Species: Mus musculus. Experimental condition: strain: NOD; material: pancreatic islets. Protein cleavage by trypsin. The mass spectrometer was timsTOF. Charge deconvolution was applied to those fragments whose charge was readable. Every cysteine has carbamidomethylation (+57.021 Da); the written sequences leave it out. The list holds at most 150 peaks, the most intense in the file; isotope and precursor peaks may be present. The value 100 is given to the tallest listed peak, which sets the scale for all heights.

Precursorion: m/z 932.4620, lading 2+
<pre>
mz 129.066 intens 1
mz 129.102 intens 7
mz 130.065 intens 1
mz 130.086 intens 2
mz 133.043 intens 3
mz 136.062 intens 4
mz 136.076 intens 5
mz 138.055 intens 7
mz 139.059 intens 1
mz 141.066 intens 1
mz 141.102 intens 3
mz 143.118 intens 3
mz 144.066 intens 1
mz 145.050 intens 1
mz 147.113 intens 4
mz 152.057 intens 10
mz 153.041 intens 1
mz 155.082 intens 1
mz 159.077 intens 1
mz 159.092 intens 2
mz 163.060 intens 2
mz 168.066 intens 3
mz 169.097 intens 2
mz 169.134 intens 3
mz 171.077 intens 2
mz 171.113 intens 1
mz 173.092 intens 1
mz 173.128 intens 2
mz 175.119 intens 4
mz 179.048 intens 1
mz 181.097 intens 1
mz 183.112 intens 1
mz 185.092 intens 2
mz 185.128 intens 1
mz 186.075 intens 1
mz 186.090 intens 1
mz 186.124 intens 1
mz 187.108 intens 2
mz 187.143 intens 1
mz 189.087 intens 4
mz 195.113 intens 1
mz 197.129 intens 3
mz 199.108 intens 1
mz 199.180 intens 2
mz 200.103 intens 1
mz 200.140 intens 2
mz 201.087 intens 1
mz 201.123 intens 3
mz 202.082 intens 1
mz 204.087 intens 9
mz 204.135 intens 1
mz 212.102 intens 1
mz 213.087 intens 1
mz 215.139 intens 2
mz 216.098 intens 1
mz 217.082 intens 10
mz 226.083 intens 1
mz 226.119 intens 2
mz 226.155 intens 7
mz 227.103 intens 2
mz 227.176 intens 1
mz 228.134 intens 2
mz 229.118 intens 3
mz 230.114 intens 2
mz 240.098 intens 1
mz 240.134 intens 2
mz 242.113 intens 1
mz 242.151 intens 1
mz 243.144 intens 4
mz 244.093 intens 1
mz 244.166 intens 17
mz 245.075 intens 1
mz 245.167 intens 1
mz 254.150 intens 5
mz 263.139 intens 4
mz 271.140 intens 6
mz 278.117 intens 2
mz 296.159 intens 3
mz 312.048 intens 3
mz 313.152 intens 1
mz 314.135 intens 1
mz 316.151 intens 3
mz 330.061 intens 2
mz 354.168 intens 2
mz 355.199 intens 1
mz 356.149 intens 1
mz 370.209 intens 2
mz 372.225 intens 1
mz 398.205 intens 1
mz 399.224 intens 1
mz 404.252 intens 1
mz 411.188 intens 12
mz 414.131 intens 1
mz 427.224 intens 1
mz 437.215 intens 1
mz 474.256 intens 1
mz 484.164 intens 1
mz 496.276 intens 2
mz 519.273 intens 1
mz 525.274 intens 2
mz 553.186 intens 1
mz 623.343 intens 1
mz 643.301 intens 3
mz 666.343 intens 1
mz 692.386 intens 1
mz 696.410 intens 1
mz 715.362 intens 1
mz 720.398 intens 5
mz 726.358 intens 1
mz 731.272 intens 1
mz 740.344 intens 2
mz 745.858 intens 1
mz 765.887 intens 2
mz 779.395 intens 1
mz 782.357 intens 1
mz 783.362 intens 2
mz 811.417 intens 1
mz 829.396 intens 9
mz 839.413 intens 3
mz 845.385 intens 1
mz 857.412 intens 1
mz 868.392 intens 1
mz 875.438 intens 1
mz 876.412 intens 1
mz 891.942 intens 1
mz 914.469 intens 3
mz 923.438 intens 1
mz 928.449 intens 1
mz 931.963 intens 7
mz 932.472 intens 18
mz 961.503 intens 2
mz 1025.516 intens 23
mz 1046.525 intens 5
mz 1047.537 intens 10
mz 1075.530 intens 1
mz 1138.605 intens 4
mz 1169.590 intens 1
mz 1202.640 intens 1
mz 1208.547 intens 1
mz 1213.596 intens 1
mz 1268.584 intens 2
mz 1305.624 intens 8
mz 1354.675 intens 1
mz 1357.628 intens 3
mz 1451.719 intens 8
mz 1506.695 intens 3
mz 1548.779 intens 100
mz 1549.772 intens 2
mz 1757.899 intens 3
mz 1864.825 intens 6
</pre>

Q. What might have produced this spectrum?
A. SEVPPTDIPVPEETEPK
Confidence: 99%
Not ruled out: none close

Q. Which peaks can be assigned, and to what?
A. 129.102 (y1-18); 130.086 (y1-17); 147.113 (y1); 169.134 (int(VP-28)); 171.113 (int(PT-28)); 181.097 (int(PT-18)); 189.087 (a2); 195.113 (int(PP)); 197.129 (int(VP)); 199.108 (int(PT)); 201.123 (int(EV-28)); 217.082 (b2); 226.155 (y2-18); 227.103 (int(PE)); 229.118 (int(EV)); 244.166 (y2); 245.167 (y2 13C); 296.159 (int(PPT)); 314.135 (int(PTD)); 316.151 (b3); 355.199 (y3-18); 411.188 (int(PPTD)); 474.256 (y4); 623.343 (int(PTDIPV)); 765.887 (y14-18^2+); 811.417 (a8); 829.396 (y7); 839.413 (b8); 1025.516 (y9); 1138.605 (y10); 1354.675 (y12); 1451.719 (y13); 1548.779 (y14); 1549.772 (y14 13C)

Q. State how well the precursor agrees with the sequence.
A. Using the theoretical m/z of 932.4647, one obtains an error of -2.9 ppm.

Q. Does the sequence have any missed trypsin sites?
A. No missed cleavages.

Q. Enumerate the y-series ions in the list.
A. y1, y2, y4, y7, y9, y10, y12, y13 and y14.